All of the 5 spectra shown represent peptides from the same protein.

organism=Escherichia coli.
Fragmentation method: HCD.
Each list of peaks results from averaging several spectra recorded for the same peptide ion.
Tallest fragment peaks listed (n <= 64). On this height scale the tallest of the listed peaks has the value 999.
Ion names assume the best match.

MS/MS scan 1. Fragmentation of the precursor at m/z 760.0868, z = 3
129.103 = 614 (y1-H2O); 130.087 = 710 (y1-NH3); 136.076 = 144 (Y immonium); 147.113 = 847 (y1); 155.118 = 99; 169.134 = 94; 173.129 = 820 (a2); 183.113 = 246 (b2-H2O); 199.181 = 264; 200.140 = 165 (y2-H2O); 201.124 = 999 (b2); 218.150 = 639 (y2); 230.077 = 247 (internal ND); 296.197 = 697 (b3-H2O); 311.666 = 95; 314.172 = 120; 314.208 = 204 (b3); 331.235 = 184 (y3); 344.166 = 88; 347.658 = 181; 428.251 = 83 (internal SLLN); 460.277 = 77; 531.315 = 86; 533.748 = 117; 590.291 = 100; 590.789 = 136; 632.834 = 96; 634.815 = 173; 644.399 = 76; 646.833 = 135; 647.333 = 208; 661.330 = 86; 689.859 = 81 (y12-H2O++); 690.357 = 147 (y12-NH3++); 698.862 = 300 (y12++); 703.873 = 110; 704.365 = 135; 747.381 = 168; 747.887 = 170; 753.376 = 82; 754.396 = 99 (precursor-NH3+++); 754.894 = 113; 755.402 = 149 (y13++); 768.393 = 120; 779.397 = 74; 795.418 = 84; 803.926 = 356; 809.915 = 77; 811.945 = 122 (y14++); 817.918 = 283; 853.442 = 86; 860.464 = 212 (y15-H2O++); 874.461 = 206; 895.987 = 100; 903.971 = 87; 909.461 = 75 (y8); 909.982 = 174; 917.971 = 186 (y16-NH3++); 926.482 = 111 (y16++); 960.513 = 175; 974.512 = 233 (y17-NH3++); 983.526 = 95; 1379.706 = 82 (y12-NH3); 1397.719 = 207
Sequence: LSLLNDILPVYQQVLAELAK with a potassium ion in place of a proton (+37.956 Da); the site is not settled [very high]

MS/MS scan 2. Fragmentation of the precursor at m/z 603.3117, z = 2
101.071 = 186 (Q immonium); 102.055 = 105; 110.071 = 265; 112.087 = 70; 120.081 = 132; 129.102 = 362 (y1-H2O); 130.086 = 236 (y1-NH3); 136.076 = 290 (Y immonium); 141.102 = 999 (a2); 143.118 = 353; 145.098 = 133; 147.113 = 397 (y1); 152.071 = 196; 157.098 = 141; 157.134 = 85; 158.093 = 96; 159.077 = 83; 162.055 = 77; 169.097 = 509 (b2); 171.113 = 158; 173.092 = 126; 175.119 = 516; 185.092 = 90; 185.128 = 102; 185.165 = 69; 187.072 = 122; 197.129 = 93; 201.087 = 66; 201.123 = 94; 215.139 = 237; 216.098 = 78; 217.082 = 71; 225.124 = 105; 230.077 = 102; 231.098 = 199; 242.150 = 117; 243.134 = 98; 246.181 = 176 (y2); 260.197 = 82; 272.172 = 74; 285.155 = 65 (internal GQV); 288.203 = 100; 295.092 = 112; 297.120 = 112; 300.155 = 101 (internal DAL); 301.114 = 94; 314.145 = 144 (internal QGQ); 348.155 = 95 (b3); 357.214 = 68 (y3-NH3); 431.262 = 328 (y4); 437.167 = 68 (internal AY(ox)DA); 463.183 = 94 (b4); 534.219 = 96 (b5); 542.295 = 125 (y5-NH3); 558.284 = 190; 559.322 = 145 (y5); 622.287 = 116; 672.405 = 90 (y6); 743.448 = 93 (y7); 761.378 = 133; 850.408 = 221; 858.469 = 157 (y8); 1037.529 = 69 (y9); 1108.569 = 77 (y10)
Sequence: PAY(ox)DALQGQVK [very high]

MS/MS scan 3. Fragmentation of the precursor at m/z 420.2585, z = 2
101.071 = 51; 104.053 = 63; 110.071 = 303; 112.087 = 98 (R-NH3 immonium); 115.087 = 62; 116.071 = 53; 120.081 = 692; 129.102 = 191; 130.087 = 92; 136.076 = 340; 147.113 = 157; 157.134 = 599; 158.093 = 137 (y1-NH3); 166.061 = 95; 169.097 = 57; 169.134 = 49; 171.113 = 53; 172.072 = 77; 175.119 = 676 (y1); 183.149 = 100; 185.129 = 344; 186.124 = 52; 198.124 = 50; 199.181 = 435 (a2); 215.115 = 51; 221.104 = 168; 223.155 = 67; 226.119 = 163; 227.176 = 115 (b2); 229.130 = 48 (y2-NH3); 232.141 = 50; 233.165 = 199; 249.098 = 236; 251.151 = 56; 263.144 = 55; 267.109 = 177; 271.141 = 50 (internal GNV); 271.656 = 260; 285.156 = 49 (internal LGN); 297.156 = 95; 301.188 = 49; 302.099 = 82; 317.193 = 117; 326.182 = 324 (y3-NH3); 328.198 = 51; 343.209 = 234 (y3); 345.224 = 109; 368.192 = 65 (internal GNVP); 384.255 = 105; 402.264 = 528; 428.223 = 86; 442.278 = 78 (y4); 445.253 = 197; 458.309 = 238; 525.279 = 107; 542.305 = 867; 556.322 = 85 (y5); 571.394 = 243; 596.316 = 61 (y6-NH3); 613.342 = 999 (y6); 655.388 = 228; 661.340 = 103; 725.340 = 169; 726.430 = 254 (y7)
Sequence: LLGNVPAR [very high]

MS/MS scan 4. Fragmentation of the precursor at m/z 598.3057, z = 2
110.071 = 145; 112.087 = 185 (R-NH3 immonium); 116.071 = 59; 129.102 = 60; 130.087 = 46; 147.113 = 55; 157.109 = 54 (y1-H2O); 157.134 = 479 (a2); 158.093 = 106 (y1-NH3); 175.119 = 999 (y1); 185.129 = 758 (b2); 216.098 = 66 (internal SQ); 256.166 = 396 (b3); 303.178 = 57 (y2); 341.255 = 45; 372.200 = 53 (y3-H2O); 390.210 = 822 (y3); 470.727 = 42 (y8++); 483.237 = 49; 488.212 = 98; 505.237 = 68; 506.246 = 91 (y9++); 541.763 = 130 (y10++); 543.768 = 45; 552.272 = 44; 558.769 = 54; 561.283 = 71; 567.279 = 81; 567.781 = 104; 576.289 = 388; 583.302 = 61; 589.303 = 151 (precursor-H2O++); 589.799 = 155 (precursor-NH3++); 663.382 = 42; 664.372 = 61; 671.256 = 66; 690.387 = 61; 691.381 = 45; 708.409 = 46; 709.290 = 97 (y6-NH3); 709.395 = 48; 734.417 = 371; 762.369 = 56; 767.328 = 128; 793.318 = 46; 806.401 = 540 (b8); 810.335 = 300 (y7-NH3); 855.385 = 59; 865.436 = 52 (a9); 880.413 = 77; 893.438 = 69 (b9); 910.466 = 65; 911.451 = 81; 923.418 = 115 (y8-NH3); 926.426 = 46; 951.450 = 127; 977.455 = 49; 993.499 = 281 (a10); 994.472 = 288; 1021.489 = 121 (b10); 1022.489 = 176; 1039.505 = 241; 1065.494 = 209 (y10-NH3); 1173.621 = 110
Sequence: LAAITAQDSQR with a sodium ion in place of a proton (+21.982 Da); the site is not settled [very high]

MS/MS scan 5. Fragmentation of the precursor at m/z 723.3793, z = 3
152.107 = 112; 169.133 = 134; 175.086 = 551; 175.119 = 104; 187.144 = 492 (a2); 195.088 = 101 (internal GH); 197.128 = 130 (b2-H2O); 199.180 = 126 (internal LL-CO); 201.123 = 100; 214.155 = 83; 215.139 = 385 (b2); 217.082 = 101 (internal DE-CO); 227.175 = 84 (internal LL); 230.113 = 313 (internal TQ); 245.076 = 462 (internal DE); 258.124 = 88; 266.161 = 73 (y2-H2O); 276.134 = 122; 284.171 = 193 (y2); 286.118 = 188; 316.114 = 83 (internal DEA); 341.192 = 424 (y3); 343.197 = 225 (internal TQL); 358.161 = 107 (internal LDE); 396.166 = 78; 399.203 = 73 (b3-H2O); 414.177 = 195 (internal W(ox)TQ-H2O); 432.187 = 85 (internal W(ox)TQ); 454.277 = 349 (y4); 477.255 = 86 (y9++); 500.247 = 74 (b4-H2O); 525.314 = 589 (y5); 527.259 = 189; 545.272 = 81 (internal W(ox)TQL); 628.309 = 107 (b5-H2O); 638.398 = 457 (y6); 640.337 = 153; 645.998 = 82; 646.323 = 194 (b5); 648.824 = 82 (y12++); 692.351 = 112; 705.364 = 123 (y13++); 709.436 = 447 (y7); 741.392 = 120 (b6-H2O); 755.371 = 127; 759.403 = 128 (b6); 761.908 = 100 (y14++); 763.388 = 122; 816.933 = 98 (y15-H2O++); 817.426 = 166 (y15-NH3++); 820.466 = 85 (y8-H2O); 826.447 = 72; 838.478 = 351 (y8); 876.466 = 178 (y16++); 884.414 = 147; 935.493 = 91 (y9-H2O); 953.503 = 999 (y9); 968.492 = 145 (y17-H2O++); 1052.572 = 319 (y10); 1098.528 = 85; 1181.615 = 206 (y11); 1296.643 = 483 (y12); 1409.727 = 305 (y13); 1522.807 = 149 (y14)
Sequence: LTW(ox)TQLLDEVDEALALGHK [very high]

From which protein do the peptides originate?
5-methyltetrahydropteroyltriglutamate--homocysteine methyltransferase (metE, P25665).

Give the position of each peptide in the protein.
LLGNVPAR (76-83), LTWTQLLDEVDEALALGHK (138-156), LSLLNDILPVYQQVLAELAK (181-200), PAYDALQGQVK (227-237), LAAITAQDSQR (396-406).

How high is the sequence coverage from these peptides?
They cover 9% of the protein, 69 of its 753 residues.